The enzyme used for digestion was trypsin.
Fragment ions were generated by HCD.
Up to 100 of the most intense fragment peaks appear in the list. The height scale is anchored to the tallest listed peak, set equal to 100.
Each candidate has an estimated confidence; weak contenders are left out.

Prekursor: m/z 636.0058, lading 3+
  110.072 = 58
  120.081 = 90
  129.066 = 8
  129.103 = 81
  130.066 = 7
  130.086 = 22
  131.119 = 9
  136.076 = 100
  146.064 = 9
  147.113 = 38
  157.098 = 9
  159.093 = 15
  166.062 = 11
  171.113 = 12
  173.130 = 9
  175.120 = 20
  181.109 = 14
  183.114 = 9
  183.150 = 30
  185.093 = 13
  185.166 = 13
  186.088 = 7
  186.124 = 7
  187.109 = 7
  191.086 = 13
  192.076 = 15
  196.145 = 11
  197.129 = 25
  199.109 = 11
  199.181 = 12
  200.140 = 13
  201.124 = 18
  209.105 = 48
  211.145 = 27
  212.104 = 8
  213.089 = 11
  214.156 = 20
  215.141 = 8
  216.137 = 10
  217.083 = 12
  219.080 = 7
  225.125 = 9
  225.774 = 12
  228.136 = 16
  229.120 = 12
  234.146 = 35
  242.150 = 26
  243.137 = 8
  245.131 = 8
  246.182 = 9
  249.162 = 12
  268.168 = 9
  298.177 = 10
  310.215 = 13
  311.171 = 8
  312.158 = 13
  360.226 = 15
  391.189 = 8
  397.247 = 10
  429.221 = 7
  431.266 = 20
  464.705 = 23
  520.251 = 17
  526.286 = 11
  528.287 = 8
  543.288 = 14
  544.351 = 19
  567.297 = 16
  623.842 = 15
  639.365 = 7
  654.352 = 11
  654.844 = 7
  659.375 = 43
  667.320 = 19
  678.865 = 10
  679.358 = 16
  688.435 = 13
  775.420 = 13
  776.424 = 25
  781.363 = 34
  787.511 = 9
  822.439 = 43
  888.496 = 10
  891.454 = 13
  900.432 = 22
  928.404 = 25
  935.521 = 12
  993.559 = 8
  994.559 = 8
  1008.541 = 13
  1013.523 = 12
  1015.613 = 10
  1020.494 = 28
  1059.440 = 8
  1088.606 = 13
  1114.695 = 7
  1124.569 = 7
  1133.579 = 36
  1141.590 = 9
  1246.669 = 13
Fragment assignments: 129.103: y1-H2O+; 130.086: y1-NH3+; 136.076: Imm-Y; 147.113: y1+; 191.086: a2+; 216.137: y4++; 219.080: b2+; 246.182: y2+; 298.177: int SPL; 310.215: int PLV; 360.226: y3+; 397.247: int SPLV; 429.221: b4+; 431.266: y4+; 526.286: int PLVSE; 528.287: b5+; 544.351: y5+; 659.375: y6+; 822.439: y7+; 935.521: y8+
Candidate: MSPLVSELNLYDIANVK - firm
Formula: C85H140N20O27S
Calculated monoisotopic mass: 1904.9918 Da
Matched intensity: 28%
Backbone bonds with an ion: 11 of 16
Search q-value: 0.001
Precursor neutral mass: 1904.996 Da